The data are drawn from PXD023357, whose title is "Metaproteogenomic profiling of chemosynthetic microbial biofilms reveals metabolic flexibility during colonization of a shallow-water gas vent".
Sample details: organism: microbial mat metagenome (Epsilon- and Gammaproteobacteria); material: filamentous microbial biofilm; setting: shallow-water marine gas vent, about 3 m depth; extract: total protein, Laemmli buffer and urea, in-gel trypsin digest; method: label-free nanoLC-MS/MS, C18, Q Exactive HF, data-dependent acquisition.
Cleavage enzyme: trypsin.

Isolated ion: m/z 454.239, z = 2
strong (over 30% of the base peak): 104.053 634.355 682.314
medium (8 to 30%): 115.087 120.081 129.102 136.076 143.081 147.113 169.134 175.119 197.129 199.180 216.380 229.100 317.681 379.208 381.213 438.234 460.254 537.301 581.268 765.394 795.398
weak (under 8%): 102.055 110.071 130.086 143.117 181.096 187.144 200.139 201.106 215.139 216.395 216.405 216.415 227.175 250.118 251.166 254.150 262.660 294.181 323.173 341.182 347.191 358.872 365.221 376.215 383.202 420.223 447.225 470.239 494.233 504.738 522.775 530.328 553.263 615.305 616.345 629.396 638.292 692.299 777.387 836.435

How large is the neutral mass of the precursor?
Multiplying (m/z − 1.00728) by 2 gives a neutral mass of 906.463 Da.

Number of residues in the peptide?
Length: 9 residues.

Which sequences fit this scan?
AAMPVGSFK
How sure: 0.99
Competing matches: none close

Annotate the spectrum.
{"y1": 147.113, "y2": 294.181, "y3": 381.213, "y4": 438.234, "y5": 537.301, "y6": 634.355, "y6^2": 317.681, "y7": 765.394, "y7^2": 383.202, "y8": 836.435, "b2": 143.081, "b5": 470.239, "y1-H2O": 129.102, "y1-NH3": 130.086, "y4-H2O": 420.223, "y6-H2O": 616.345, "a2": 115.087, "int. PV-CO": 169.134, "int. PV": 197.129, "int. MP-CO": 201.106, "int. MP": 229.100, "int. PVG": 254.150, "int. PVGS": 341.182, "M immonium": 104.053, "F immonium": 120.081}

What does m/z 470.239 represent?
m/z 470.239, ion b5, the first 5 residues (AAMPV), charge 1+.